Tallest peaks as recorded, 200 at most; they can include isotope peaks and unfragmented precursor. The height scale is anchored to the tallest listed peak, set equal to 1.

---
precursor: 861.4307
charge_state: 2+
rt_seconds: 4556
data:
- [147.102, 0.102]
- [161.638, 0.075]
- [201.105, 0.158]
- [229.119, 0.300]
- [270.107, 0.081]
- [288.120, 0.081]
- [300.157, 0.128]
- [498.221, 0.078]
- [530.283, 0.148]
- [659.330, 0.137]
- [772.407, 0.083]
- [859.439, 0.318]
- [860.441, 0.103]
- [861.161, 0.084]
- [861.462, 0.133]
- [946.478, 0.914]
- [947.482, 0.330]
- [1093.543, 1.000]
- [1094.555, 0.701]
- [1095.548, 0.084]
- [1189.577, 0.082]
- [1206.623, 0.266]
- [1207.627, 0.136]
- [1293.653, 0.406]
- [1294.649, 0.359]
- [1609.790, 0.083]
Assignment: LDAESLFSSLEHFAR
Conf.: almost certain
Other candidates: none in contention
Cleavages seen: 10 of 14
Source protein: Transcriptional regulator, TetR family (BruAb1_1377, Q57CC6)
Protein positions: 87-101
Peak assignments: 229.119 (b(2)); 270.107 (int(AES-H2O)); 288.120 (int(AES)); 300.157 (b(3)); 498.221 (b(5)-H2O); 530.283 (y(4)); 659.330 (y(5)); 772.407 (y(6)); 859.439 (y(7)); 860.441 (y(7) iso1); 946.478 (y(8)); 947.482 (y(8) iso1); 1093.543 (y(9)); 1094.555 (y(9) iso1); 1189.577 (y(10)-NH3); 1206.623 (y(10)); 1207.627 (y(10) iso1); 1293.653 (y(11)); 1294.649 (y(11) iso1)

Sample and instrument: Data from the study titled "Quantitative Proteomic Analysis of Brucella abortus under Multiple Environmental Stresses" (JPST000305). The sample analysed here came from Brucella abortus. Proteolysis was carried out with trypsin. MS instrument: Q Exactive.